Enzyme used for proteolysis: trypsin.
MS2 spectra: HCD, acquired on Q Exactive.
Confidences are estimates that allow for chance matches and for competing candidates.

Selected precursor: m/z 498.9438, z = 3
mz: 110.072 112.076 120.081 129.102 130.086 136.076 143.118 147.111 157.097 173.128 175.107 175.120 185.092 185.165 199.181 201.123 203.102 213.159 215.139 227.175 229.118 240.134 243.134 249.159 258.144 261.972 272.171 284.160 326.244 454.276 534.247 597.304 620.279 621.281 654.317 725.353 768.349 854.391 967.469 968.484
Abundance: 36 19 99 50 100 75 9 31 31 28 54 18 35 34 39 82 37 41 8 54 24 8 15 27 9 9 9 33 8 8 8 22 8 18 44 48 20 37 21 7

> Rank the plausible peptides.
#1 TTVLLLEAGPSHEK, probability 0.99

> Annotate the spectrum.
imm H	110.072
y1-18	129.102
y1-17	130.086
y1	147.111
internal TV-28	173.128
a2	175.107
b2-18	185.092
internal VL-28	185.165
internal LL-28	199.181
internal TV	201.123
b2	203.102
internal VL	213.159
internal LE-28	215.139
internal LL	227.175
internal LE	243.134
y2-18	258.144
b3-18	284.160
internal VLL	326.244
y5	597.304
y6	654.317
y7	725.353
y8	854.391
y9	967.469